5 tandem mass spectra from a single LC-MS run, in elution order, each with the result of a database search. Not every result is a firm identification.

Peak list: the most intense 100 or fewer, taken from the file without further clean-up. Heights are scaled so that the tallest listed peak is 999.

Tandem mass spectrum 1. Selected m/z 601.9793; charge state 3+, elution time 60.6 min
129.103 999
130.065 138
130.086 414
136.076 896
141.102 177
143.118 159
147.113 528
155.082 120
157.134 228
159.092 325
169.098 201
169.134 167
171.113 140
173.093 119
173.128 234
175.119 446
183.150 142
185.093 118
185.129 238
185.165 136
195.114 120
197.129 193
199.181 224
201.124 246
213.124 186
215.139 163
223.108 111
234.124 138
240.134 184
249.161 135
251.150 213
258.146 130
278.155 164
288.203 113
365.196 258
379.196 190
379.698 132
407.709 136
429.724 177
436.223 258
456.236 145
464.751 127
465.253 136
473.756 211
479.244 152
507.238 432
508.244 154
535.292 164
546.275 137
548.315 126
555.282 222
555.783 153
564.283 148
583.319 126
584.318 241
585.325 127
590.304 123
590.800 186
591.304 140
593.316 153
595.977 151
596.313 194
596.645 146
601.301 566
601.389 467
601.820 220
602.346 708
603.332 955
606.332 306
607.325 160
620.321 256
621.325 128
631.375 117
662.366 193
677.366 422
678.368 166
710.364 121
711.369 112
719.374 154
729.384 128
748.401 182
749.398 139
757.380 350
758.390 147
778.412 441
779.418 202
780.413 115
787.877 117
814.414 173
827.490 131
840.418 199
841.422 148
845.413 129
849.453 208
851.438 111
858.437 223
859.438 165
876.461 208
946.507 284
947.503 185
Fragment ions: y1 +K 147.113, y2 +M 278.155, y4 +SA 436.223, y5 +V 535.292, y6 +A 606.332, y7 +A 677.366, y8 +T 778.412, y9 +A 849.453, y10 +P 946.507, y10^2 473.756, b4 507.238, b5 +L 620.321, b6 +H 757.380, b6^2 379.196, b7 +T 858.437, b7^2 429.724, b10^2 +PAT 564.283, y1-H2O 129.103, y1-NH3 130.086, y10-H2O^2 464.751, b7-H2O 840.418, b10-H2O^2 555.282, b11-H2O^2 590.800, b14-H2O^2 719.374, a4 479.244, a6 729.384, prec-H2O^3 595.977, prec-NH3^3 596.313, internal-AVS-H2O 240.134, internal-AVS 258.146, b6^2 iso1 379.698, y10-H2O^2 iso1 465.253, b4 iso1 508.244, b10-H2O^2 iso1 555.783, b11-H2O^2 iso1 591.304, prec-NH3^3 iso1 596.645, b5 iso1 621.325, y7 iso1 678.368, y8 iso1 779.418, b7-H2O iso1 841.422, b7 iso1 859.438, y10 iso1 947.503
Shortlist: {"C[Pyro-carbamidomethyl]IIHLHTPATAAVSAMK": "70%"}

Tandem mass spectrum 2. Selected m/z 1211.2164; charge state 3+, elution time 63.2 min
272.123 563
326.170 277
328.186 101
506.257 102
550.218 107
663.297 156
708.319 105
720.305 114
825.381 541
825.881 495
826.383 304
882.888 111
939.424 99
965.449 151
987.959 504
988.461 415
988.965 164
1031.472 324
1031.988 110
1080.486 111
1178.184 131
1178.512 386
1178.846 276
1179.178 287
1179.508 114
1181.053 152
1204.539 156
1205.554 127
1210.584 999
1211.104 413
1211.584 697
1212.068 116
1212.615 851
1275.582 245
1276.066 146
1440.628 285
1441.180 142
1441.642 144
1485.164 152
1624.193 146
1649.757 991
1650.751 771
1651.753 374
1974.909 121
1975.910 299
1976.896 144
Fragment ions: y5 506.257, y7 +SD 708.319, y9 +EK 965.449, y13^2 720.305, y15 +PI 1649.757, y15^2 825.381, y16^2 +D 882.888, y17^2 +L 939.424, y18 +P 1974.909, y18^2 987.959, y19^2 +S 1031.472, y24^2 1275.582, y28^2 1440.628, b3 +GDV 272.123, b6 +IDY 663.297, b11 1080.486, prec-H2O^3 1204.539, internal-PLD 326.170, internal-DVI 328.186, y15^2 iso1 825.881, y15^2 iso2 826.383, y18^2 iso1 988.461, y18^2 iso2 988.965, y15 iso1 1650.751, y15 iso2 1651.753, y18 iso1 1975.910
Shortlist: {"GDVIDYSSSGVSTNDASPLDPITEEDEKSDQSGSK with an M+2 precursor": "85%"}

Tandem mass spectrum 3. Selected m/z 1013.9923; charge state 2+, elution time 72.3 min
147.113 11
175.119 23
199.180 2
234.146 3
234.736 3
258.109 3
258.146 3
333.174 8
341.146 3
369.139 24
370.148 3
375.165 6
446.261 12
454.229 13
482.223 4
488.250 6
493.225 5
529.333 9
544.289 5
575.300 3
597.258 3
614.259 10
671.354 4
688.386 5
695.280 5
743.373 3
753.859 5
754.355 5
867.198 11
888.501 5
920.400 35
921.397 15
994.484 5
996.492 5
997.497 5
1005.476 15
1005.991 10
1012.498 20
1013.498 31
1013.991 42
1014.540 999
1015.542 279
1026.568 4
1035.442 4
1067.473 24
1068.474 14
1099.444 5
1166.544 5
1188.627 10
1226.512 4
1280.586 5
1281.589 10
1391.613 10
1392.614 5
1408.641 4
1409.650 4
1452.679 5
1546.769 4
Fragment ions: y1 +K 147.113, y3 +GE 333.174, y4 +L 446.261, y5 +E 575.300, y6 +L 688.386, y8 +SL 888.501, y10 +YH 1188.627, b2 +QE 258.109, b3 +Q[Ammonia-loss] 369.139, b4 +I 482.223, b5 +D 597.258, b10 1226.512, b12 +LL 1452.679, y2-H2O 258.146, y6-NH3 671.354, a3 341.146, a4 454.229, prec-NH3^2 1005.476, prec^2 1013.991
Shortlist: {"QEQ[Ammonia-loss]IDNQYHSLLELGEK": "50%", "QEQIDN[Ammonia-loss]QYHSLLELGEK": "10%", "QEQIDNQ[Ammonia-loss]YHSLLELGEK": "5%"}

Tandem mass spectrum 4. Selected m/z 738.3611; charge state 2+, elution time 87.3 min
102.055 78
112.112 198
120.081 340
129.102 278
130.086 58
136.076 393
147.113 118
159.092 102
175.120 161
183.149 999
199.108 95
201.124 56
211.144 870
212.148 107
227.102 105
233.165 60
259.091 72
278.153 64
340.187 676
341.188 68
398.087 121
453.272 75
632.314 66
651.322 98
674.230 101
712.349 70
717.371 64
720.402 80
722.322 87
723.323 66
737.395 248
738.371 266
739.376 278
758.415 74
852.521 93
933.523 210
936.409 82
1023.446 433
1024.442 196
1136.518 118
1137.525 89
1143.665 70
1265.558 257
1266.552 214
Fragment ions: y1 +K 147.113, y2 +M 278.153, y5 +WEE 722.322, y7 +DV 936.409, y8 +S 1023.446, y9 +I 1136.518, y10 +E 1265.558, b2 +[Delta:H(2)C(2)]-LA 211.144, b3 +E 340.187, b4 +I 453.272, y1-H2O 129.102, y1-NH3 130.086, a1 112.112, a2 183.149, internal-IS 201.124, internal-EE 259.091, Imm-E 102.055, Imm-W 159.092, b2 iso1 212.148, b3 iso1 341.188, y5 iso1 723.323, y8 iso1 1024.442, y9 iso1 1137.525, y10 iso1 1266.552
Shortlist: {"[Delta:H(2)C(2)]-LAEISDVWEEMK": "80%"}

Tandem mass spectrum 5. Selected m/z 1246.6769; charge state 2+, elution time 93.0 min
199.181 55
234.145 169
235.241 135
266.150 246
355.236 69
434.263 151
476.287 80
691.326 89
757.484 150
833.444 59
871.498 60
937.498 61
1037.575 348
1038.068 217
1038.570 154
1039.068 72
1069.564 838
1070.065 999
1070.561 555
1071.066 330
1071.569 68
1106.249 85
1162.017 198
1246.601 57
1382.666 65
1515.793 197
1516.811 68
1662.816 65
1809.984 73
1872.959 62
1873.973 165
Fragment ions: y2 +SK 234.145, y4 +TV 434.263, y7 +PLL 757.484, y13 1515.793, y14 +M[Oxidation] 1662.816, y16 +PI 1872.959, y19^2 +PPA 1069.564, b3 +LLQ 355.236, a2 199.181, internal-PPA 266.150, internal-PPAPI 476.287, y19^2 iso1 1070.065, y19^2 iso2 1070.561, y19^2 iso3 1071.066
Shortlist: {"LLQPPAPIM[Oxidation]PLDTNW[Dioxidation]PLLTVSK": "35%"}

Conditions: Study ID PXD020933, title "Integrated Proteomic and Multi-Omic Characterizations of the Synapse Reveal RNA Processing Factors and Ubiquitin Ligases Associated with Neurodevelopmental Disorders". Species in the dataset: Homo sapiens and Mus musculus. Experimental condition: strain: hiPSC-derived induced neurons; material: induced neurons; time: 3 weeks; extract: postsynaptic density fraction. The proteins had been digested by trypsin. Acquisition: HCD on Q Exactive.